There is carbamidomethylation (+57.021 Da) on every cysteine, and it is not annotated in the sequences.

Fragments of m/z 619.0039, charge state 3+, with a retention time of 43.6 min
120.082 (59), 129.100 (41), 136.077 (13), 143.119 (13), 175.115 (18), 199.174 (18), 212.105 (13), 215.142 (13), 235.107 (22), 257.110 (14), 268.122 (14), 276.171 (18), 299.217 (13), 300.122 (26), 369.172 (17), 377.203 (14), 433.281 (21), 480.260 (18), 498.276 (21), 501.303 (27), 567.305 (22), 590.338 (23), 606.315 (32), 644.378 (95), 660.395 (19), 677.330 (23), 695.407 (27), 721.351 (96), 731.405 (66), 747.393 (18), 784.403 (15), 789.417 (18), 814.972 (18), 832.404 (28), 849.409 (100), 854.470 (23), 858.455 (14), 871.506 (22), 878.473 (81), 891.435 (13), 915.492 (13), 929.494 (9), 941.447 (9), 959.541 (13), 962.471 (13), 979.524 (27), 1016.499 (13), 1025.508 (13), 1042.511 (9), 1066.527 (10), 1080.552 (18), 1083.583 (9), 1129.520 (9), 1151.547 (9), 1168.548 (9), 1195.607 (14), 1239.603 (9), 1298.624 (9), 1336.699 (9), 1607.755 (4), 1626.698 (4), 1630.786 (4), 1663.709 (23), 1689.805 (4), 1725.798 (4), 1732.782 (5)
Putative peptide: GLKLTFDTTFSPNTGKK
Estimated confidence: 0.90
Modifications: none; Chemical formula: C84H135N21O26; Calculated mass: 1853.9887 Da; Precursor error: +0.6 ppm; Explained intensity: 33%; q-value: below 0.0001; Stretches of unproven order: G1-F6, P12-N13, T14-K17
Marked peaks: 433.281 -> y4, 644.378 -> y6, 731.405 -> y7, 878.473 -> y8, 979.524 -> y9, 1080.552 -> y10, 1195.607 -> y11, 660.395 -> b6, 606.315 -> b11^2, 858.455 -> b8-H2O, 480.260 -> b9-H2O^2, 143.119 -> a2, 120.082 -> immonium F

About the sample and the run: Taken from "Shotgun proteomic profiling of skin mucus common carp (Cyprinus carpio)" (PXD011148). Organism of origin: Cyprinus carpio. Sample details: material: skin mucus; treatment: non-exposed control; group: non-exposed control. Digestion: trypsin. Measurements were performed with TripleTOF 5600 as the instrument.